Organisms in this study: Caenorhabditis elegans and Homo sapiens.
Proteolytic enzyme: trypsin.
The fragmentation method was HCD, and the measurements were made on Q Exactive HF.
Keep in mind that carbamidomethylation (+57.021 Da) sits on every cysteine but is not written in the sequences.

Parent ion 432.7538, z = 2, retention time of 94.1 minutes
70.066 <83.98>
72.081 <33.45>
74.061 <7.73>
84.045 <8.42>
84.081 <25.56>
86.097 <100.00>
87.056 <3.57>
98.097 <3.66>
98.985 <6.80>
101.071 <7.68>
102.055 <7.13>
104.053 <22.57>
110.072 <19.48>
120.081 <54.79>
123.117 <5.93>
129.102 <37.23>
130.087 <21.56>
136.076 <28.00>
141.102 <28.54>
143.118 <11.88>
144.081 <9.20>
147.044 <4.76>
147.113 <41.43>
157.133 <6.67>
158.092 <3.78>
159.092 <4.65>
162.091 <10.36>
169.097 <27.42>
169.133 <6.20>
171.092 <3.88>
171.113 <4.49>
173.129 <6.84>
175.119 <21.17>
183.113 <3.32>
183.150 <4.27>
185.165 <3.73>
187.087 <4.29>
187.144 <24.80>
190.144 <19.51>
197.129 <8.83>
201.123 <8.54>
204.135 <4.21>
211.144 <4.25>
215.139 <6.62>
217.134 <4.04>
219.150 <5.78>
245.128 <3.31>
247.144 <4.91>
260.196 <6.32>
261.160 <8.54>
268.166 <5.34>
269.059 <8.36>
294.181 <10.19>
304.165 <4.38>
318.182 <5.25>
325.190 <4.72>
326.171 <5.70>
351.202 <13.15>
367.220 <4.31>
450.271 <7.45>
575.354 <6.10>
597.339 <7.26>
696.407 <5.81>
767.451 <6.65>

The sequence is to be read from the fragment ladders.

The precursor sits at m/z 432.7538 with charge 2+, so the neutral mass is 863.493 Da.

With water plus a proton (19.018) as the starting point, the y ladder from the C-terminus reads:
y1 147.113: +128.095 = K
y2 294.181: +147.068 = F
y3 351.202: +57.021 = G
y4 450.271: +99.069 = V
y5 597.339: +147.068 = F
y6 696.407: +99.068 = V
y7 767.451: +71.044 = A
The gap from the last y ion to the whole peptide (MH+) is 97.05, which corresponds to P

Series: b; read from: N-terminus; start: a proton (1.007):
b2 169.097: +168.090 = a gap, perhaps A + P
b3 268.166: +99.069 = V

Assigned peptide PAVFVGFK, theoretical mass 863.491 Da.

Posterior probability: 0.99
Marked peaks:
m/z 147.113: y1+
m/z 294.181: y2+
m/z 351.202: y3+
m/z 450.271: y4+
m/z 597.339: y5+
m/z 696.407: y6+
m/z 767.451: y7+
m/z 169.097: b2+
m/z 268.166: b3+
m/z 129.102: y1-H2O+
m/z 130.087: y1-NH3+
m/z 141.102: a2+
m/z 304.165: internal FVG
m/z 318.182: internal AVF
m/z 70.066: imm(P)
m/z 72.081: imm(V)
m/z 84.081: imm(K-NH3)
m/z 120.081: imm(F)